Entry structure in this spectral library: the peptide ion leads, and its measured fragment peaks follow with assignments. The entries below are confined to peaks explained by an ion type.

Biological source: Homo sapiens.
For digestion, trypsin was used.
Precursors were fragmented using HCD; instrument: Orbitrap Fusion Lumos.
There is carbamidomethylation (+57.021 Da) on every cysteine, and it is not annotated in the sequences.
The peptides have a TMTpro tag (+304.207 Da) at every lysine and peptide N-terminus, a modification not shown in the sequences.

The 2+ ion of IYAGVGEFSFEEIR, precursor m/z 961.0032
120.081  175 = F immonium
175.119  449 = y1
288.203  454 = y2
305.214  409 = intact tag
390.304  480 = a1
417.246  197 = y3
418.299  1000 = b1
581.362  357 = b2
652.399  216 = b3
709.420  212 = b4
808.490  201 = b5
865.510  86 = b6
927.457  242 = y7
928.459  263 = y7 isotope
994.553  148 = b7
995.556  172 = b7 isotope
1113.520  259 = y9
1114.521  267 = y9 isotope
1141.621  87 = b8
1228.653  99 = b9
1269.607  257 = y11
1340.646  123 = y12
1503.708  453 = y13
Estimated probability: 0.99